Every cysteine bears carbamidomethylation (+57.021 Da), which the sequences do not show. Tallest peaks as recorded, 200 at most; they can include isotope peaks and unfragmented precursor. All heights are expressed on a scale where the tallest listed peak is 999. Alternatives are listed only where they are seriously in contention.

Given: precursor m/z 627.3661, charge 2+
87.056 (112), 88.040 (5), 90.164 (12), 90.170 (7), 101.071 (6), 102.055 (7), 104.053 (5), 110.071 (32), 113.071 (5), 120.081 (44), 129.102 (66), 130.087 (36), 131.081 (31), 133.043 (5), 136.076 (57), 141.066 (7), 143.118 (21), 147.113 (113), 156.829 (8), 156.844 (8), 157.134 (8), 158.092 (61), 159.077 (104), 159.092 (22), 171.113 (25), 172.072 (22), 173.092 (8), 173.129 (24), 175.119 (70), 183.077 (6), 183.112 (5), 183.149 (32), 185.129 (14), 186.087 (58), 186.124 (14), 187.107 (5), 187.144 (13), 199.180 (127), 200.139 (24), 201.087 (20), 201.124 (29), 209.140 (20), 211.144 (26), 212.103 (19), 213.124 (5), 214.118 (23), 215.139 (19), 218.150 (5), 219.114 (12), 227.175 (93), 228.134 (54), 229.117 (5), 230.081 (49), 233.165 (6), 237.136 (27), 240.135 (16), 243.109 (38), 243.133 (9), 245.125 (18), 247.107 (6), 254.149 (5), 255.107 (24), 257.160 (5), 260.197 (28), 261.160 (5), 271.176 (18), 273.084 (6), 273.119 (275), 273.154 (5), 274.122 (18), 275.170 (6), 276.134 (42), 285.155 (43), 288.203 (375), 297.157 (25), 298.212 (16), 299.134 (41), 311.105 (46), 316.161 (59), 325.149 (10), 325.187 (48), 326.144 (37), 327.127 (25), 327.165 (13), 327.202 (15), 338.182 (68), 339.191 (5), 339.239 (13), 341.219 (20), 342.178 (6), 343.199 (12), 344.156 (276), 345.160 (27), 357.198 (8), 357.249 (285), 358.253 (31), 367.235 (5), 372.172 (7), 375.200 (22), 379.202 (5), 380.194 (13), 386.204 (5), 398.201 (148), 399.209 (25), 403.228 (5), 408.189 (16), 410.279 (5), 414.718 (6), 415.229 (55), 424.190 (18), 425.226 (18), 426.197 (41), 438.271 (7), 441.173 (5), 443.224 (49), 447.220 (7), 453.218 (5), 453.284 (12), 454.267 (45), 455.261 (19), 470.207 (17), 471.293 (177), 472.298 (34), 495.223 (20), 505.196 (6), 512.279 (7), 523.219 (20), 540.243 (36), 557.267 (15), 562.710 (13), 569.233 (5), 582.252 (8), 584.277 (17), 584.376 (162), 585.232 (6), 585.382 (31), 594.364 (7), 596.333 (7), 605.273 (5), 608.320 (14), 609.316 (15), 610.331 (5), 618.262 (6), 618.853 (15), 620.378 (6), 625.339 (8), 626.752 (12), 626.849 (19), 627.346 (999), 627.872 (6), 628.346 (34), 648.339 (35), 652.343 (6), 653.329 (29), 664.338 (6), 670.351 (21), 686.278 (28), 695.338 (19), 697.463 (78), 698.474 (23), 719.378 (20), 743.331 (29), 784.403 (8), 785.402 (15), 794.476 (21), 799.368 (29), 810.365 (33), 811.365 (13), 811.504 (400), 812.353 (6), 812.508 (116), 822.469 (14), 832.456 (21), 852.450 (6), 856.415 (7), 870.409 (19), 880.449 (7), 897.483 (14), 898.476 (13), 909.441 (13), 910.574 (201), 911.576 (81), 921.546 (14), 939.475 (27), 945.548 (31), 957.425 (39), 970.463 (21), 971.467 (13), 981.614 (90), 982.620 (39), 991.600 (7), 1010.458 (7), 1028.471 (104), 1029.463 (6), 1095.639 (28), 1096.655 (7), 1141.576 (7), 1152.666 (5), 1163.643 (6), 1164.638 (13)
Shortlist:
- TGNAVNIINPIK - confident, 99%
Modifications: none
Elemental formula: C55H96N16O17
Precursor error: +3.0 ppm
Share of listed intensity explained: 54%
Backbone bonds with an ion: 11 of 11
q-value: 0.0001
Neutral mass: 1252.718 Da
Residues whose order the peaks leave open: none
Ion assignments: Imm-N (87.056); y1-H2O (129.102); y1-NH3 (130.087); a2 (131.081); b2-H2O (141.066); int AV-CO (143.118); y1 (147.113); int NA-CO (158.092); b2 (159.077); int AV (171.113); int GN (172.072); int PI-CO (183.149); int NA (186.087); int VN-CO (186.124); int II-CO (199.180); int NI-CO (200.139); int PI (211.144); int NP (212.103); int VN (214.118); int II (227.175); int NI (228.134); int GNA (243.109); a3 (245.125); b3-H2O (255.107); y2 (260.197); b3 (273.119); b3 13C (274.122); int NAV (285.155); a4 (316.161); int INP (325.187); b4-H2O (326.144); b4-NH3 (327.127); int VNI (327.202); y3-H2O (339.239); int NII (341.219); int GNAV (342.178); b4 (344.156); b4 13C (345.160); y3 (357.249); y3 13C (358.253); a5 (415.229); b5-NH3 (426.197); int IINP (438.271); b5 (443.224); y4-H2O (453.284); y4-NH3 (454.267); int NIIN (455.261); y4 (471.293); y4 13C (472.298); b6-NH3 (540.243); b6 (557.267); y5 (584.376); y5 13C (585.382); p-NH3++ (618.853); b7-H2O (652.343); b7-NH3 (653.329); b7 (670.351); y6 (697.463); y7-NH3 (794.476); y7 (811.504); y7 13C (812.508); b9-NH3 (880.449); b9 (897.483); y8 (910.574); y8 13C (911.576); y9 (981.614); y9 13C (982.620); y11 (1152.666)
Likely also present: YM[Oxidation]ILAPATMTK (2+, m/z 628.33): b2 (311.105); y3 (379.202); b3 (424.190); y6 (648.339); y7 (719.378); y8 (832.456); y9 (945.548)

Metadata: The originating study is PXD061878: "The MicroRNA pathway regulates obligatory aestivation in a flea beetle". Organism(s): Psylliodes chrysocephalus. Sample conditions: material: whole body, adult females (pool of 4). The sample was digested using trypsin. Peptides were fragmented with HCD and the spectra were recorded on Q Exactive.